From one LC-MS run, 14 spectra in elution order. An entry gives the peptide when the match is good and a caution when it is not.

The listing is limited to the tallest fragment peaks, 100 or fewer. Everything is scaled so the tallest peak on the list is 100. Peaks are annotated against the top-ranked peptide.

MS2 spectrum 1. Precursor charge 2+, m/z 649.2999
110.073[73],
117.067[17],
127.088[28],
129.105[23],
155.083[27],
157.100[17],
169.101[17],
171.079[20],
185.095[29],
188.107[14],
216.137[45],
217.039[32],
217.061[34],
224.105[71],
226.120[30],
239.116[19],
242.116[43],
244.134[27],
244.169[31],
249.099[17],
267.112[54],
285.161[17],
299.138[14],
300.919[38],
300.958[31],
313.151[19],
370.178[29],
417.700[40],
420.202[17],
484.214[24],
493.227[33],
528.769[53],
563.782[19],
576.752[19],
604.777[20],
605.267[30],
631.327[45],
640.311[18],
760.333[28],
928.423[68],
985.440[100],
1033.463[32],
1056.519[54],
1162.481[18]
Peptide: not identified

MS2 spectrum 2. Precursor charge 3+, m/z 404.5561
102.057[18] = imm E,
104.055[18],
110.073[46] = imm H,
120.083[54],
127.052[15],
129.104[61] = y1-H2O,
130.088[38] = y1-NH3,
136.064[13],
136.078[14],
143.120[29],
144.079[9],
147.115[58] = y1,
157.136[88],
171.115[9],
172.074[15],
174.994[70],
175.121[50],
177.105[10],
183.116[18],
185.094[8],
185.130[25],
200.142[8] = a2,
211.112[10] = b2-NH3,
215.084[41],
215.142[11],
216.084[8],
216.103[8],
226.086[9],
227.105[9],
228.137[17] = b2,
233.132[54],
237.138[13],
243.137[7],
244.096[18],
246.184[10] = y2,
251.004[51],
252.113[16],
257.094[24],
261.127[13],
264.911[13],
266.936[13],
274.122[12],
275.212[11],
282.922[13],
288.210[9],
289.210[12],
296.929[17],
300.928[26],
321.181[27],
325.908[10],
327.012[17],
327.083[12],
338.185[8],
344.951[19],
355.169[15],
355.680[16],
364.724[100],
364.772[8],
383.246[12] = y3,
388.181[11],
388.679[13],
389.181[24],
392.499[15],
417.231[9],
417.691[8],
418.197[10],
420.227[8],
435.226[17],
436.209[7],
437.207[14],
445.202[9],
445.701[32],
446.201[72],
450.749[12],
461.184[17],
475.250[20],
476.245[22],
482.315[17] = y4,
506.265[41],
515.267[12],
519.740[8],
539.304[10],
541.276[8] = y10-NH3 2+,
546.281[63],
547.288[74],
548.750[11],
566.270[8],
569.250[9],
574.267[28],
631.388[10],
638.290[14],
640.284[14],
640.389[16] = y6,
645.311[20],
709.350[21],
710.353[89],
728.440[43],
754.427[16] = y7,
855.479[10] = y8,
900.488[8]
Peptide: LNETNGTVHVK (0.90)
Theoretical neutral mass: 1210.6306 Da; Taxon: Leuconostoc gasicomitatum

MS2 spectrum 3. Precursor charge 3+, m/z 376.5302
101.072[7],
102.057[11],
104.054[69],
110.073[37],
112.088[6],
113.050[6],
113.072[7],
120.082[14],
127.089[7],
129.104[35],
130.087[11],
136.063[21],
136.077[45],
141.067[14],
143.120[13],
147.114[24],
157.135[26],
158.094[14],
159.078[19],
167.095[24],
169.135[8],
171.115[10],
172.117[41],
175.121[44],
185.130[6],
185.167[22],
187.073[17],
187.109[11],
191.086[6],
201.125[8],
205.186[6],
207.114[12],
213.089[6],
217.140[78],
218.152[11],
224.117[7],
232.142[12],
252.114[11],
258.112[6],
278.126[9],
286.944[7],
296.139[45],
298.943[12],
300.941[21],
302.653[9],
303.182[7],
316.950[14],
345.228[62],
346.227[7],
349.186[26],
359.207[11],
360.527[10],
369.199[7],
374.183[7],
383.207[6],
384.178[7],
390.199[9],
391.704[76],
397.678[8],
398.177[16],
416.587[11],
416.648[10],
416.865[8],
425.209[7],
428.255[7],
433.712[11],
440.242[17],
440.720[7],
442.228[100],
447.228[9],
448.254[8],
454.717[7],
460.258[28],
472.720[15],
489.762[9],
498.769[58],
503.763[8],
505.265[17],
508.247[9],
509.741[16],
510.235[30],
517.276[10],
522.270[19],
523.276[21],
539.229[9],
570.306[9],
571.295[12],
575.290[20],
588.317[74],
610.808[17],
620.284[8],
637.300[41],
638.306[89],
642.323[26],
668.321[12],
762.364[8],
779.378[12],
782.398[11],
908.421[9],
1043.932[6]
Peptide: no peptide assigned

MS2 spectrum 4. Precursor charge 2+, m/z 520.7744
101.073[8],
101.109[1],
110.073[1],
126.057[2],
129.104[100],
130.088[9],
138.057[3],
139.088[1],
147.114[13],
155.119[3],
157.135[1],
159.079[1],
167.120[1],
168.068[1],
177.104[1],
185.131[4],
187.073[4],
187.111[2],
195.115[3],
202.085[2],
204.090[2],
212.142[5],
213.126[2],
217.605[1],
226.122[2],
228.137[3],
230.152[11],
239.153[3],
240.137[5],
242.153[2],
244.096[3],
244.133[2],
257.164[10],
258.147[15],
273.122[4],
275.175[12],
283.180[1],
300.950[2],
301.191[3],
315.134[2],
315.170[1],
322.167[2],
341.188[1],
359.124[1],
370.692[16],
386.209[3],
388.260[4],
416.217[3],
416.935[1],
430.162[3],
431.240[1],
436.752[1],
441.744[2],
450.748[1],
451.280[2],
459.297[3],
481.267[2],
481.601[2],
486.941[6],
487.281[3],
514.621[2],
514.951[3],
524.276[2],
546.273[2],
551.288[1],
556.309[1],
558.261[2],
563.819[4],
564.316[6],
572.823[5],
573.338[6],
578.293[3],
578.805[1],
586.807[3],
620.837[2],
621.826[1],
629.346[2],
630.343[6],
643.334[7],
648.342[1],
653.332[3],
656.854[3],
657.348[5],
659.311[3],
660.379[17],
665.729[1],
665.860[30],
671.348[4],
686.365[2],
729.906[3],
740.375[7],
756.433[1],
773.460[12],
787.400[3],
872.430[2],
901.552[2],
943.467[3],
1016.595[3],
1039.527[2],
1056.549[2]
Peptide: none found

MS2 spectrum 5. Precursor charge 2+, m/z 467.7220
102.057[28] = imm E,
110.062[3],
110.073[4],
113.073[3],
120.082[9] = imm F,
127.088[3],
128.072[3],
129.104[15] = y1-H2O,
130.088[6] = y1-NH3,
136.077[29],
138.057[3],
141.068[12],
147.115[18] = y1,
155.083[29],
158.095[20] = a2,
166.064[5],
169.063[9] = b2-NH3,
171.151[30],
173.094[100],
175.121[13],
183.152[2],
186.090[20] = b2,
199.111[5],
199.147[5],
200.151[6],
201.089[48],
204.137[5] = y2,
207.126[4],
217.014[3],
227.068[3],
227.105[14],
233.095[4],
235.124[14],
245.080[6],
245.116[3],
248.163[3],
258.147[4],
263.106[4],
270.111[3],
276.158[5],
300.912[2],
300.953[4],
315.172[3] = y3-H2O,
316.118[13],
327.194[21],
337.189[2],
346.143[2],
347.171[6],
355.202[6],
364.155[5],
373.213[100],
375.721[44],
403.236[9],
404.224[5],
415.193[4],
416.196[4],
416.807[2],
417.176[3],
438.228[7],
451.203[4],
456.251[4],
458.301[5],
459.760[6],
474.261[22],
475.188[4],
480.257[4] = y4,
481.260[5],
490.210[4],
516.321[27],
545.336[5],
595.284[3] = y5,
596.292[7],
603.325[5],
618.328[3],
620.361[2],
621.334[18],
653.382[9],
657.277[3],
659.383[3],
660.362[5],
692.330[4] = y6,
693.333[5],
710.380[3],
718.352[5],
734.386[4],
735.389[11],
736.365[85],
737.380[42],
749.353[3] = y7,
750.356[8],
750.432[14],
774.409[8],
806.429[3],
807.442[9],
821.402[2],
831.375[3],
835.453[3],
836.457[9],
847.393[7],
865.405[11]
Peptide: NAGPDFEGK (0.60); something unlisted (0.40)
Probably mixed in: ANPHILDR, 2+, precursor 468.26. Ions: 175.121 = y1; 403.236 = y3; 516.321 = y4; 653.382 = y5; 750.432 = y6

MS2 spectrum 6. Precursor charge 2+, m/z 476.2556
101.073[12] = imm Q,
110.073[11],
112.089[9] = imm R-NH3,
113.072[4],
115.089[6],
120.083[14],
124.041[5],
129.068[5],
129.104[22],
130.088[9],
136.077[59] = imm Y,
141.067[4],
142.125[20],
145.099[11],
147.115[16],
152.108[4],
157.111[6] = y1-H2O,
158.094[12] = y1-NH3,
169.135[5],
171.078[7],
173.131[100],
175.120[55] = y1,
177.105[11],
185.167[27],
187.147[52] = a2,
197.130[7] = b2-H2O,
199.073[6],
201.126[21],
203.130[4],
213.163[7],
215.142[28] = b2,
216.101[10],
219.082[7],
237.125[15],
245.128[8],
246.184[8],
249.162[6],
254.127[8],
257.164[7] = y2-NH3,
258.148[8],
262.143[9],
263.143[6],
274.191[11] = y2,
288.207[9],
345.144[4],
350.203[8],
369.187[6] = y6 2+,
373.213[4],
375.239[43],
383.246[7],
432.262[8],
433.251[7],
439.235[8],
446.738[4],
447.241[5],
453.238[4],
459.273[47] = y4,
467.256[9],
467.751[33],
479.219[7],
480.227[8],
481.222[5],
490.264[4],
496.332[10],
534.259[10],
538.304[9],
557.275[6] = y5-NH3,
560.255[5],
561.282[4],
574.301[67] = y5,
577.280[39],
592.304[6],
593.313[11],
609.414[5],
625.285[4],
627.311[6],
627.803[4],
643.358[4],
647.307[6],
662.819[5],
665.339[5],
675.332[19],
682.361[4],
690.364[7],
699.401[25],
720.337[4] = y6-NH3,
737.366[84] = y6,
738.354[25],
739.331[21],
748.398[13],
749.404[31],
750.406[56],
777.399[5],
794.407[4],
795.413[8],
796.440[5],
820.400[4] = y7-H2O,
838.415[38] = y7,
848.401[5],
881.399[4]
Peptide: ITYDGQVR (0.95)
Theoretical neutral mass: 950.4821 Da; Taxon: Leuconostoc gasicomitatum

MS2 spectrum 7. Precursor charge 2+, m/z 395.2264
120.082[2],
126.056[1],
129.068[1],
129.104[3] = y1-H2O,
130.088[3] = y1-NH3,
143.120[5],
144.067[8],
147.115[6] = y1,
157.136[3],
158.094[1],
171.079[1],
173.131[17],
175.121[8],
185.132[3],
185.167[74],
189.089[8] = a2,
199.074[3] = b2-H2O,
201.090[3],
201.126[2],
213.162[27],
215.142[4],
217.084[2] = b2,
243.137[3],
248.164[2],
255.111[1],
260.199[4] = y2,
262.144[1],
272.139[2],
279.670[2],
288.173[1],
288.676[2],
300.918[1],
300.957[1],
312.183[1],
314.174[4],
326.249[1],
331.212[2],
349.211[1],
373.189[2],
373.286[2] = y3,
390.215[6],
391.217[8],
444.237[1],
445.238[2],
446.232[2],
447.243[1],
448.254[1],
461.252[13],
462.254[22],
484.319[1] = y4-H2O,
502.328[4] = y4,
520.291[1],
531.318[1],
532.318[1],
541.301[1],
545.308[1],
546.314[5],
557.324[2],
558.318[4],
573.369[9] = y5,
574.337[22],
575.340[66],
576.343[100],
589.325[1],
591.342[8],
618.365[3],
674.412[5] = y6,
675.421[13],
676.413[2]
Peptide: DTAEIIK (0.90)
Theoretical neutral mass: 788.4280 Da

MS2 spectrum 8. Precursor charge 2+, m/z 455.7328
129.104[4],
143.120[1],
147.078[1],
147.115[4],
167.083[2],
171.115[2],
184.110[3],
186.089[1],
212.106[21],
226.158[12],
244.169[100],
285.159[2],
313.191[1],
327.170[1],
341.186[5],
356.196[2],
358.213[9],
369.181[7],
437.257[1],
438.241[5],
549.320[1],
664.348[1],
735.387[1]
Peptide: no peptide assigned

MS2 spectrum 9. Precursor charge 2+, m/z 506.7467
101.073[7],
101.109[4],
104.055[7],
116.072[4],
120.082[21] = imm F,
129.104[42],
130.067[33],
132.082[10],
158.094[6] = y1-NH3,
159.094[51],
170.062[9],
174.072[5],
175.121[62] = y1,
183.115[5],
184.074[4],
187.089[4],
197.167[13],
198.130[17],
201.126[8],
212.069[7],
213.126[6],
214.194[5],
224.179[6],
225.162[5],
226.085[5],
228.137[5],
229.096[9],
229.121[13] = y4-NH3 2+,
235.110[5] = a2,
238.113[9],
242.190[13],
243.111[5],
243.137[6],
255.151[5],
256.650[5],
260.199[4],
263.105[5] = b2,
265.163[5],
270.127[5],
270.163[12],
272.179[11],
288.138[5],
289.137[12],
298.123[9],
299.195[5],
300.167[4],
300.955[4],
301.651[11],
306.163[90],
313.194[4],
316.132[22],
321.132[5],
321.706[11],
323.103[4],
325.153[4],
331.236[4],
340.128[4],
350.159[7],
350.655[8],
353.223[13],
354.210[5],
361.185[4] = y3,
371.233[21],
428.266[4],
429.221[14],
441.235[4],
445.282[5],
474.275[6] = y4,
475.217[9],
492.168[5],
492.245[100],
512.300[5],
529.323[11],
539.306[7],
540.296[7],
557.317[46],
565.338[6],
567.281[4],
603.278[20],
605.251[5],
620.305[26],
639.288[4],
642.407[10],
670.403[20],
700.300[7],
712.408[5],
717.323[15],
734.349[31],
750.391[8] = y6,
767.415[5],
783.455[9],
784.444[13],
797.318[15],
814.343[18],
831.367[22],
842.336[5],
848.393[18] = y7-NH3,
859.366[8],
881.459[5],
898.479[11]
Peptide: FDFELGER (0.40); something unlisted (0.60)

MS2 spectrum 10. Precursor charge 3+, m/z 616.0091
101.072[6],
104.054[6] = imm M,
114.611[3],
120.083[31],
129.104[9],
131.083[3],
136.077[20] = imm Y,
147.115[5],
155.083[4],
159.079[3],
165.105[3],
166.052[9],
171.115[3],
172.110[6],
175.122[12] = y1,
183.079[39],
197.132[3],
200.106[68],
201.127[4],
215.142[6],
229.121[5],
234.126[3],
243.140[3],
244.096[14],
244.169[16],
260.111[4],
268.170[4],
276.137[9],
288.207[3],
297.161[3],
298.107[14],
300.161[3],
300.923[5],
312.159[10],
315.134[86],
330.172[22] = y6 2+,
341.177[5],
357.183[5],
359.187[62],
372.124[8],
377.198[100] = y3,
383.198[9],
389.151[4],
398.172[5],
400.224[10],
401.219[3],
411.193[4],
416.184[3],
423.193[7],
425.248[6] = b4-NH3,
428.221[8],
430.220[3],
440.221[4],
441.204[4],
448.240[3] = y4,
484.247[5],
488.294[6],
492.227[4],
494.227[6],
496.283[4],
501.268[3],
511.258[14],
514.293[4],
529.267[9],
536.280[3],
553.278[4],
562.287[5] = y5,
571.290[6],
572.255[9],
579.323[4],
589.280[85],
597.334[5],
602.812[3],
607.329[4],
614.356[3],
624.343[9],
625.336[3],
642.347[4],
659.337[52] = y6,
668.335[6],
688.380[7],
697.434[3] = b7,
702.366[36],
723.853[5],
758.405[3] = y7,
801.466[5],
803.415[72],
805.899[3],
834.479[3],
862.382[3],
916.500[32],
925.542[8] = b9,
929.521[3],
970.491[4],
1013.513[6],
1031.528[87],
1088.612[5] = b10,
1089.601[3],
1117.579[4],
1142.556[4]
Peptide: IKEAIAALDYVPNAMAR (0.85); something unlisted (0.15)
Theoretical neutral mass: 1844.9819 Da; Taxon: Leuconostoc gasicomitatum
Probably mixed in: IGMQIAEPLMK, 2+, precursor 615.84. Ions: 147.115 = y1; 171.115 = b2; 430.220 = b4; 488.294 = y4; 688.380 = y6; 801.466 = y7; 929.521 = y8

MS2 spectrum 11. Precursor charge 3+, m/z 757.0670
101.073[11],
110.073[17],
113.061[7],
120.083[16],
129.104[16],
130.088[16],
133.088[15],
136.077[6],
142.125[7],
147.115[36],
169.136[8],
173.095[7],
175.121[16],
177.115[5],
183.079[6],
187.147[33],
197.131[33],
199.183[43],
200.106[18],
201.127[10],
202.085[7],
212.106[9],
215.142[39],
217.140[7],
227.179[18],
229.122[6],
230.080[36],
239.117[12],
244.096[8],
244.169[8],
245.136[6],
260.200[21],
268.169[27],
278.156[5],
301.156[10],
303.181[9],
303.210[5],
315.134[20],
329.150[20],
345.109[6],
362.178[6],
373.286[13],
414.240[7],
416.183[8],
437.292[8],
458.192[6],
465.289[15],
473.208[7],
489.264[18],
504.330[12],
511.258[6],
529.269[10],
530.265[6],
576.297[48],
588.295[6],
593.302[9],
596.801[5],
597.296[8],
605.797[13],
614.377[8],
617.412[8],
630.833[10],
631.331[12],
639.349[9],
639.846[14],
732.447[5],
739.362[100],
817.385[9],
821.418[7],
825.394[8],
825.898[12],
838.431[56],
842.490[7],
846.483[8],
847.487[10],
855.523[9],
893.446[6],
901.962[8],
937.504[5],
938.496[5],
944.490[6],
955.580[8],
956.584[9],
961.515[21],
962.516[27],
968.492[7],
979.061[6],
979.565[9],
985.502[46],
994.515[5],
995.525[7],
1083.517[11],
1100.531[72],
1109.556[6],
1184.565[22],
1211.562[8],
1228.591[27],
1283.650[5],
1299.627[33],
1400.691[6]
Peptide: unidentified

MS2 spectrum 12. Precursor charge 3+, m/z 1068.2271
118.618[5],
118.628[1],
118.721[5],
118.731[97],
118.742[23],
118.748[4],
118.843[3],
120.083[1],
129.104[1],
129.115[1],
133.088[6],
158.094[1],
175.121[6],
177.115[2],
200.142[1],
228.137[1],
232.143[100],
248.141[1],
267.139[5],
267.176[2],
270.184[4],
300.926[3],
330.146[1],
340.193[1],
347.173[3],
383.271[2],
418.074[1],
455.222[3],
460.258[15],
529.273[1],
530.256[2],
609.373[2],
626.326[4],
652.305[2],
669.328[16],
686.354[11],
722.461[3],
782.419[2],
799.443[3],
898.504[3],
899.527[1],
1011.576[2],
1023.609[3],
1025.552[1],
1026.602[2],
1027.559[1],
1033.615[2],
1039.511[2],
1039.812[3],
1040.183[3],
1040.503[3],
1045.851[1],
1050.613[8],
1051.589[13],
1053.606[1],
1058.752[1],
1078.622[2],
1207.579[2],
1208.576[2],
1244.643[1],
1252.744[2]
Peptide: none found

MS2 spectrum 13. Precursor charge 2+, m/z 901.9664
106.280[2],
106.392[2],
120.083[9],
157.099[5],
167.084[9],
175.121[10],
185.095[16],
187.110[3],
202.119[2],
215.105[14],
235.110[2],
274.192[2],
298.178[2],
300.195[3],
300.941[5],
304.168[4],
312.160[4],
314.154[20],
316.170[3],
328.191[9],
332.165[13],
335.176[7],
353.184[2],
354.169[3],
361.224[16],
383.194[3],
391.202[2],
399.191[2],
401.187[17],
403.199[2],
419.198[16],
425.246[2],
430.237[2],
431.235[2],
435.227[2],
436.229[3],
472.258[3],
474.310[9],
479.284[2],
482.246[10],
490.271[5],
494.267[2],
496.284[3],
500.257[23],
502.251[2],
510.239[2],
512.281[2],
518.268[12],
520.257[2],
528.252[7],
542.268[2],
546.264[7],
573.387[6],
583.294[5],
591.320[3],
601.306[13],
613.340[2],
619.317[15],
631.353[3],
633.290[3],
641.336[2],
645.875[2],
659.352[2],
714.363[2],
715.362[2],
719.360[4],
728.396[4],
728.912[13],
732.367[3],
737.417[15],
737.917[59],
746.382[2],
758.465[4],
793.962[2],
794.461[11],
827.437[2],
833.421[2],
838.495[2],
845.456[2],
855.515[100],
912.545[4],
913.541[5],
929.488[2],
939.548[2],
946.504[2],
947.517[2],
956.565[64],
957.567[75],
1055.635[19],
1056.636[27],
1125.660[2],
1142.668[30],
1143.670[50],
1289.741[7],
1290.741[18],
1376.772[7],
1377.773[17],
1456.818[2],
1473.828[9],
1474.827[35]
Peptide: no confident match

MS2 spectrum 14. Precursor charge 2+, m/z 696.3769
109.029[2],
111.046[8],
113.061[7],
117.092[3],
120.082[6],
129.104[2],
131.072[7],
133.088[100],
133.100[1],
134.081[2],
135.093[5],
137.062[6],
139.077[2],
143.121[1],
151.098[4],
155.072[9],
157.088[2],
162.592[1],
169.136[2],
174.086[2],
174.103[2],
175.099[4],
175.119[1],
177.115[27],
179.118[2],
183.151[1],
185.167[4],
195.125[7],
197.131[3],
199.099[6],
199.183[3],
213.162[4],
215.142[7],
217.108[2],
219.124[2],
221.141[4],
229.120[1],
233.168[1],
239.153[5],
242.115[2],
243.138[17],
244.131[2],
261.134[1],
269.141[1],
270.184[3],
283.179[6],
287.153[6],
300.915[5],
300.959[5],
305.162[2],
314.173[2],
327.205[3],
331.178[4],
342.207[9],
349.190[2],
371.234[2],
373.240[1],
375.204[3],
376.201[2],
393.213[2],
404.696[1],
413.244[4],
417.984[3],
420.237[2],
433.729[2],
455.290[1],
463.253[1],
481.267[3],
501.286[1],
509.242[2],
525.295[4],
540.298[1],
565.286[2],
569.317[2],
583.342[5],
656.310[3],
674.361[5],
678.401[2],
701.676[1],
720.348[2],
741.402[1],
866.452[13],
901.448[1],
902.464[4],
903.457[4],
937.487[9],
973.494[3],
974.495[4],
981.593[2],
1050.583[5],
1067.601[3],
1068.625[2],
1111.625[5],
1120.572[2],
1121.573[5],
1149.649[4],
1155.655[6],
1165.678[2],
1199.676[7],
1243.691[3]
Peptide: not identified

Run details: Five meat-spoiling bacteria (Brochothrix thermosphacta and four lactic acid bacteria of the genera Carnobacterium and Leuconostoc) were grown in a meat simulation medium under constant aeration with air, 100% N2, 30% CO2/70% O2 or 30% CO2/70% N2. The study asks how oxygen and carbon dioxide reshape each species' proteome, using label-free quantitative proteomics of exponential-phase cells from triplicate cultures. Conditions of this sample: material: bacterial cells; medium: meat simulation medium; time: exponential growth phase. Protein cleavage by trypsin. Run on Q Exactive HF-X, fragmented with HCD.